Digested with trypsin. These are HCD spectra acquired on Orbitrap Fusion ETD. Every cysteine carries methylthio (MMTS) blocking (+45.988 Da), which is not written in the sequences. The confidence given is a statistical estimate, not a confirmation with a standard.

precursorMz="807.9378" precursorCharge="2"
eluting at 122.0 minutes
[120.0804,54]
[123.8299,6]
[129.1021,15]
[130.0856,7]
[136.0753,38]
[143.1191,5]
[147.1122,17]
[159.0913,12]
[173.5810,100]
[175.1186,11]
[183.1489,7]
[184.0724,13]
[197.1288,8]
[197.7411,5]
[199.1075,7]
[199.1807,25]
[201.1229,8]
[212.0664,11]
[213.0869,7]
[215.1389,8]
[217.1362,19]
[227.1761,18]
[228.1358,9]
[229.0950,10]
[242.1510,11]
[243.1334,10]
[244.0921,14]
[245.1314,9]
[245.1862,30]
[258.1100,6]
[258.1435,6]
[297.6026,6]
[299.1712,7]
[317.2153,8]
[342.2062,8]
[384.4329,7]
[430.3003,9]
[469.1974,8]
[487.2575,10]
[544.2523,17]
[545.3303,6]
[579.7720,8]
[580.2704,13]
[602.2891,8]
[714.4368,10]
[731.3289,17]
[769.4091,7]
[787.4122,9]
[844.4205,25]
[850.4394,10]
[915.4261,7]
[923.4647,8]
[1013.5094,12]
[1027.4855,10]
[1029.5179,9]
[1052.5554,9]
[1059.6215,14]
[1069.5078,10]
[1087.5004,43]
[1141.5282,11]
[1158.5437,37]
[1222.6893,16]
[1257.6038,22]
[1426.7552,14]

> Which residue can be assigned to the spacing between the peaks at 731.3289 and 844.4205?
gap=113.0916; residue=leucine or isoleucine (L/I); residue mass=113.0841

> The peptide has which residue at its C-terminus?
That is leucine or isoleucine (L/I).

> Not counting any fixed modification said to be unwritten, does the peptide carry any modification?
Nope.

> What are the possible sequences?
MLLEDELQDAVLLL [very high]

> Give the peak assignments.
245.1862: y2
245.1314: b2
487.2575: b4
602.2891: b5
731.3289: b6
844.4205: b7
1087.5004: b9
1158.5437: b10
1257.6038: b11
227.1761: y2-H2O
1069.5078: b9-H2O
1141.5282: b10-NH3
217.1362: a2

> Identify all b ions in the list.
b2, b4, b5, b6, b7, b9, b10 and b11.

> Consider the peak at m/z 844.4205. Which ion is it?
m/z 844.4205 represents b7, namely the first 7 residues (MLLEDEL), charge 1+.

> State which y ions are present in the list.
y2.

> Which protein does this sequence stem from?
ADP-ribosylation factor 4 (Arf4, P61750), residues 110 to 123.